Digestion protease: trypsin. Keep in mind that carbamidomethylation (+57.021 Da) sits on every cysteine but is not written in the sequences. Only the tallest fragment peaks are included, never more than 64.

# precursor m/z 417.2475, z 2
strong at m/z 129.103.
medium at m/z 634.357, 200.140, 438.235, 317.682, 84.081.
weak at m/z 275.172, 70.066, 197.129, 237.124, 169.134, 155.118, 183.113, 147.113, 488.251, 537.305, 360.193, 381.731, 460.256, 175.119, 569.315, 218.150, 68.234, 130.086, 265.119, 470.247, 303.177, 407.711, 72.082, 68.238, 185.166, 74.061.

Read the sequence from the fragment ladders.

The neutral mass calculated from the precursor m/z 417.2475 and charge 2+ is 832.480 Da.

The y ladder begins at 19.018 (water plus a proton) and is read from the C-terminus:
y1 147.113: +128.095 = K
y2 218.150: +71.037 = A
y3 275.172: +57.022 = G
y4 438.235: +163.063 = Y
y5 537.305: +99.070 = V
y6 634.357: +97.052 = P
The whole peptide (MH+) lies 199.13 above the last y ion, matching a gap that may be A + K (this step gives no order)

The steps fix {199.13}PVYGAK, where a mass stands for residues that they leave open.

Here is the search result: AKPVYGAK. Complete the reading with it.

AK accounts for the 199.13 gap (calc. 199.132).
Peptide mass: 832.481 Da (calculated).

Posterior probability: 99%
Fragment ions: 70.066 imm. P | 72.082 imm. V | 84.081 imm. K-NH3 | 129.103 y1-H2O+ | 130.086 y1-NH3+ | 147.113 y1+ | 183.113 b2-NH3+ | 200.140 b2+ | 218.150 y2+ | 275.172 y3+ | 317.682 y6++ | 360.193 PVY internal | 381.731 y7++ | 438.235 y4+ | 488.251 PVYGA internal | 537.305 y5+ | 634.357 y6+